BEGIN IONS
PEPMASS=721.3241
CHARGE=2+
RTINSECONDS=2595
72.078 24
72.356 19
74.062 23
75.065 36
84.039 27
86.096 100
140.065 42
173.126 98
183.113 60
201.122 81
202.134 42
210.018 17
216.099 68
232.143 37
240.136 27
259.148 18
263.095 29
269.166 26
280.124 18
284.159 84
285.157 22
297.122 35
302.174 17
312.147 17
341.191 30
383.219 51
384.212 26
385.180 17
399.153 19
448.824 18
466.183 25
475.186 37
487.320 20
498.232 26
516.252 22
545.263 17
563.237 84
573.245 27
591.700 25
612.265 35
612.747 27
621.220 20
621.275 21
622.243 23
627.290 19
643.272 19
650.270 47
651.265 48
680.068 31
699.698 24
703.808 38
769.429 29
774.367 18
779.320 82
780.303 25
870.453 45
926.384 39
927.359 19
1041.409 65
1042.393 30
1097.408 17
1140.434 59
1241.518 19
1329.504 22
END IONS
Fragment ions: V immonium (72.078), L/I immonium (86.096), a2 (173.126), b2-18 (183.113), b2 (201.122), y2 (232.143), b3-18 (284.159), b3 (302.174), y5 (563.237), y11-18^2 (612.265), y11-17^2 (612.747), y11^2 (621.275), y6 (650.270), b7-18 (774.367), y7 (779.320), y8 (926.384), y9 (1041.409), y11 (1241.518)
Interpretation: ISTVDFESTDDGR - 0.99
Elemental formula: C59H92N16O26 | Precursor mass error: -2.2 ppm | Protein: Transcriptional initiation protein Tat (HFX_1656, I3R552) | Measured neutral mass: 1440.634 Da | Residues whose order the peaks leave open: I1-S2, T9-D11, G12-R13

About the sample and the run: The material is from Haloferax mediterranei ATCC 33500. The study characterises the membrane proteome of the haloarchaeon Haloferax mediterranei grown anaerobically with nitrate (denitrifying conditions). Membranes were solubilised with Triton X-100 into micelles, which were enriched for denitrification enzymes by two anion-exchange chromatography steps, and the crude extract and eluates were analysed by LC-MS/MS. Conditions of this sample: strain: R-4 (ATCC 33500); material: membrane fraction (detergent micelles); genotype: wild type; treatment: anaerobic with 50 mM nitrate (denitrifying); time: 6 days anaerobic incubation; medium: 20% salt water with 0.5% yeast extract; extract: Triton X-100 solubilised membrane proteins; method: reversed-phase peptide LC, positive ESI QTOF, Auto MS/MS. The digest was prepared with trypsin. Fragmentation was carried out by CID.